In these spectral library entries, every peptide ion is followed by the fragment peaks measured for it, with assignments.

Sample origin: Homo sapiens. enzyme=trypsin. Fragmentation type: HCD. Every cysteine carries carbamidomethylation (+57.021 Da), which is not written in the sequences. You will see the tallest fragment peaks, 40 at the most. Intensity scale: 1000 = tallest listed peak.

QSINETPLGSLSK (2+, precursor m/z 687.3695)
701.421 | 1000 y7;
207.113 | 855;
678.363 | 778 p-H2O++;
301.187 | 688 a3;
802.466 | 519 y8;
657.395 | 471;
216.098 | 442 b2;
129.102 | 430 y1-H2O;
120.081 | 425;
147.113 | 415 y1;
891.386 | 395;
1045.557 | 380 y10;
101.071 | 360 a1;
491.281 | 342 y5;
907.460 | 337;
198.087 | 305 b2-H2O;
235.107 | 292;
1137.545 | 259;
234.145 | 245 y2;
130.086 | 234 y1-NH3;
388.220 | 230;
806.408 | 230;
1158.643 | 224 y11;
1061.500 | 217;
555.241 | 214 b5-NH3;
931.517 | 204 y9;
231.098 | 189 internal-ET;
908.450 | 189;
675.365 | 188;
804.437 | 186;
136.076 | 185;
213.088 | 185 internal-ET-H2O;
311.172 | 183 b3-H2O;
244.093 | 177 internal-NE;
318.144 | 174;
866.461 | 168;
188.104 | 168 a2;
199.072 | 166 b2-NH3;
185.092 | 160;
171.077 | 157
Match probability: 99%

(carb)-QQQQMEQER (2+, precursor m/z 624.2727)
129.102 | 1000;
172.071 | 750 b1;
175.119 | 706 y1;
692.303 | 607 y5;
561.263 | 469 y4;
820.361 | 468 y6;
101.071 | 459 immonium Q;
110.072 | 448;
432.220 | 418 y3;
240.097 | 406;
948.417 | 345 y7;
312.177 | 321;
283.103 | 304 b2-NH3;
144.076 | 292 a1;
257.124 | 285 internal-QQ;
239.113 | 269;
304.161 | 268 y2;
129.066 | 254;
803.332 | 231 y6-NH3;
147.113 | 201;
931.396 | 174 y7-NH3;
529.738 | 172 y8-H2O++;
368.155 | 165;
1076.479 | 164 y8;
300.129 | 162 b2;
543.252 | 158 y4-H2O;
377.108 | 149;
266.076 | 149;
394.136 | 147;
112.051 | 136;
152.057 | 133;
130.086 | 120;
593.766 | 112;
825.412 | 111;
351.129 | 111;
102.055 | 102 immonium E;
423.233 | 99;
212.103 | 98;
367.172 | 97;
284.088 | 95
Match probability: 99%

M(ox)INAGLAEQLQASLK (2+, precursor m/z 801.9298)
233.131 | 1000 a2;
1157.652 | 755 y11;
987.546 | 722 y9;
1342.734 | 605 y13;
768.712 | 571;
261.126 | 461 b2;
1228.686 | 370 y12;
375.168 | 367 b3;
173.128 | 354 internal-SL-CO;
769.046 | 343;
916.515 | 339 y8;
129.102 | 318 y1-H2O;
446.208 | 310 b4;
187.144 | 281;
1154.653 | 257;
669.403 | 226;
871.621 | 219;
418.267 | 214 y4;
1100.634 | 190 y10;
736.360 | 181;
120.081 | 181;
201.123 | 180 internal-SL;
1297.526 | 179;
382.208 | 173 b4-CH4SO;
1104.036 | 173;
404.132 | 163;
147.113 | 157 y1;
347.229 | 155 y3;
1045.546 | 153;
659.407 | 151 y6;
546.324 | 151 y5;
890.384 | 150;
1303.624 | 140;
1061.807 | 139;
871.282 | 139;
503.227 | 137 b5;
769.380 | 137;
1466.787 | 137;
871.453 | 136;
787.463 | 135 y7
Match probability: 99%